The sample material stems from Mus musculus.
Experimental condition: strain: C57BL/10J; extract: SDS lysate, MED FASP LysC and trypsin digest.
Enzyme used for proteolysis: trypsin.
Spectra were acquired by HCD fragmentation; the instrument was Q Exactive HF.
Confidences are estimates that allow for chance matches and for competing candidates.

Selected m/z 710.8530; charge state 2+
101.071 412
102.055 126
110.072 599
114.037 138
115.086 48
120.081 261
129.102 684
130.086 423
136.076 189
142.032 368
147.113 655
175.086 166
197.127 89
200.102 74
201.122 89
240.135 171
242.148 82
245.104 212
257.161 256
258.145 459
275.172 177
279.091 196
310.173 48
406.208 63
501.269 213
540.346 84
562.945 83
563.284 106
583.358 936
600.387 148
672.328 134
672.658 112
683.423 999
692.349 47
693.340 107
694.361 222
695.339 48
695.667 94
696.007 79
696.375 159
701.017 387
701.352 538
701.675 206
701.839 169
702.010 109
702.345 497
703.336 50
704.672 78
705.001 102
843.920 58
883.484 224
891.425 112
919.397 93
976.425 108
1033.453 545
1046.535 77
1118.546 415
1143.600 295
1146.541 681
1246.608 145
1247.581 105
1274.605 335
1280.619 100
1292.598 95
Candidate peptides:
1. (-17.03)-QISSNRCFGGLQK (prob. 0.90)
Formula: C60H97N19O19S
Calculated monoisotopic mass: 1419.6929 Da
Precursor mass error: -1.0 ppm
Explained intensity: 42%
Cleavages seen: 5 of 12
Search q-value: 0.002
Protein match: S-formylglutathione hydrolase (Esd, Q9R0P3)
Location: 5-17
Species: Mus musculus
Precursor neutral mass: 1419.691 Da
Residues whose order the peaks leave open: Q1-F8
Interpreted peaks: imm Q 101.071 | imm F 120.081 | y1-H2O 129.102 | y1-NH3 130.086 | y1 147.113 | a2 197.127 | y2-H2O 257.161 | y2-NH3 258.145 | y2 275.172 | precursor-H2O(2+) 701.839 | precursor-NH3(2+) 702.345 | b8 919.397 | b9 976.425 | b10 1033.453 | a11 1118.546 | b11 1146.541 | a12 1246.608 | b12 1274.605